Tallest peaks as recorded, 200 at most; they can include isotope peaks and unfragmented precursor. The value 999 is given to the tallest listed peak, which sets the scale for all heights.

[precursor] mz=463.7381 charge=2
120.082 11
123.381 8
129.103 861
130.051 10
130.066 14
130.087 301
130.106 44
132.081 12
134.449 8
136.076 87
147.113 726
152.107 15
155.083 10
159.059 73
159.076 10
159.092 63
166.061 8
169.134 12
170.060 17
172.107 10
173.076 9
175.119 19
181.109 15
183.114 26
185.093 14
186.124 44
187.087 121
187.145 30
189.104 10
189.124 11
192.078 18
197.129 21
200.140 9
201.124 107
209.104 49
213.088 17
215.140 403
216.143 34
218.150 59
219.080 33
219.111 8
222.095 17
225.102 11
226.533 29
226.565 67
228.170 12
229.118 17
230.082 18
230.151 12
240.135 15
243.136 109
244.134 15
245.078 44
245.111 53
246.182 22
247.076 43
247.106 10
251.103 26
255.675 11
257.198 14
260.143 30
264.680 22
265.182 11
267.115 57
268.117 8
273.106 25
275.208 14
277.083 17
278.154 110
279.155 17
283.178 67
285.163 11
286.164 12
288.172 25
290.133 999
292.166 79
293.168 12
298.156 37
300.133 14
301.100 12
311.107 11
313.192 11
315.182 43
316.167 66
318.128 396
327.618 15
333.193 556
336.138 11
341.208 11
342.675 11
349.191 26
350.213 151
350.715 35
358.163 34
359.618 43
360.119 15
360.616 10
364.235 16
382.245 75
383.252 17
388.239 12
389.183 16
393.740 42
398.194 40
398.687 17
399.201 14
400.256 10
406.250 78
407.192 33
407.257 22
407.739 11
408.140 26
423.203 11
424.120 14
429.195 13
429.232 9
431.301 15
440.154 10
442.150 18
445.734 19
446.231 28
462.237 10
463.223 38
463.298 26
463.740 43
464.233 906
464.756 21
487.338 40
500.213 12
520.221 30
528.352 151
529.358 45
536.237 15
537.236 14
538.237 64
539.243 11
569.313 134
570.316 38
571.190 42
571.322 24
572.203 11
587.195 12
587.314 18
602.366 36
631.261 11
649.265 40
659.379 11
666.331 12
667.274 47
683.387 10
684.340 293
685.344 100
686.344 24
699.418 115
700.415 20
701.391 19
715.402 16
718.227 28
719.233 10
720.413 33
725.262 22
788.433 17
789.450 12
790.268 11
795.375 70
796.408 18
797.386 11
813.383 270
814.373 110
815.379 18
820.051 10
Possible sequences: {"LEDYKMK": 0.99}
Modifications: none
Chemical formula: C41H67N9O13S
Precursor error: +4.0 ppm
Share of listed intensity explained: 38%
Source protein: Amino acid/amide ABC transporter substrate-binding protein, HAAT family (Ferpe_0633, H9UB69)
Position in protein: 188-194
Protein's organism: Fervidobacterium pennivorans
Peak labels: 129.103 (y1-H2O), 130.087 (y1-NH3), 136.076 (immonium Y), 147.113 (y1), 215.140 (a2), 216.143 (a2 isotope), 243.136 (b2), 260.143 (y2-H2O), 278.154 (y2), 279.155 (y2 isotope), 285.163 (y4++), 342.675 (y5++), 358.163 (b3), 388.239 (y3-H2O), 398.194 (y6-H2O++), 406.250 (y3), 407.192 (y6++), 407.257 (y3 isotope), 408.140 (int EDY), 463.740 (parent++), 536.237 (int EDYK), 538.237 (int DYKM), 539.243 (int DYKM isotope), 569.313 (y4), 570.316 (y4 isotope), 571.322 (y4 2nd isotope), 666.331 (y5-H2O), 684.340 (y5), 685.344 (y5 isotope), 686.344 (y5 2nd isotope), 795.375 (y6-H2O), 813.383 (y6)
Probable second peptide in the scan: M[Oxidation]YMEM[Oxidation]AAPGKVK, charge 3, m/z 463.22; its peaks: 246.182 (y2), 311.107 (b2), 431.301 (y4), 442.150 (b3), 528.352 (y5), 571.190 (b4), 718.227 (b5)

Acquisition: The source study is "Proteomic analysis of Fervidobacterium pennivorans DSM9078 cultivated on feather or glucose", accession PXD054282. Origin (species): Fervidobacterium pennivorans DSM 9078. The sample: strain: DSM 9078; genome: CP003260. The enzyme used for digestion was trypsin. Spectrometer: Orbitrap Exploris 480.